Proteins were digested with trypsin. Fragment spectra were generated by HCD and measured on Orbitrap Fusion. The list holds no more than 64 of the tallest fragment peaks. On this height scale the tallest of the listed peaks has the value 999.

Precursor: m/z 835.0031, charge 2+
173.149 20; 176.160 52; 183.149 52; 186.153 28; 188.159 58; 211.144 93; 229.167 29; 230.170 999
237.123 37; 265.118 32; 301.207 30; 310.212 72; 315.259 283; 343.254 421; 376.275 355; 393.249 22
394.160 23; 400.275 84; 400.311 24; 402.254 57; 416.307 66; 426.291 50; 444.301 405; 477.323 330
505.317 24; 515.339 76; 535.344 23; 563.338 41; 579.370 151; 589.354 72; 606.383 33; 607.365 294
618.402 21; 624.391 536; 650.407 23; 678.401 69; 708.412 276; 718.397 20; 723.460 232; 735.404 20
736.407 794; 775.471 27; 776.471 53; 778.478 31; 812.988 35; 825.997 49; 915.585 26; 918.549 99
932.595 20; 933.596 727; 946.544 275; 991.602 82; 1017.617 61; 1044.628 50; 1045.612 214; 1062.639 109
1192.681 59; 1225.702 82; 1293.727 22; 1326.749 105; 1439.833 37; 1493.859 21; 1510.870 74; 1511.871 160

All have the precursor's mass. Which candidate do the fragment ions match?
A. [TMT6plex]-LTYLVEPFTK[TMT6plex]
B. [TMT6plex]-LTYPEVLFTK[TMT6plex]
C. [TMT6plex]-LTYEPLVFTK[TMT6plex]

Candidate C: [TMT6plex]-LTYEPLVFTK[TMT6plex]. Matched b and y ions by option: 12 for A, 12 for B and 16 for C.

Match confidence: very strong, 99%
Peak identities: tag ion (230.170) | b4 (736.407) | y6 (933.596) | y3 (624.391) | b1 (343.254) | b2 (444.301) | y1 (376.275) | y2 (477.323) | b3 (607.365) | a1 (315.259) | a4 (708.412) | b6 (946.544) | y4 (723.460) | b7 (1045.612) | a3 (579.370) | y7 (1062.639) | y9 (1326.749) | a6 (918.549) | PL internal (211.144) | y8 (1225.702) | b3-H2O (589.354) | PLV internal (310.212) | a2 (416.307) | a7 (1017.617) | b8 (1192.681) | PL-CO internal (183.149) | y7-H2O (1044.628) | b2-H2O (426.291) | p-H2O++ (825.997) | TY-CO internal (237.123) | y3-H2O (606.383) | TY internal (265.118) | y6-H2O (915.585) | TYE internal (394.160) | b9 (1293.727) | b4-H2O (718.397)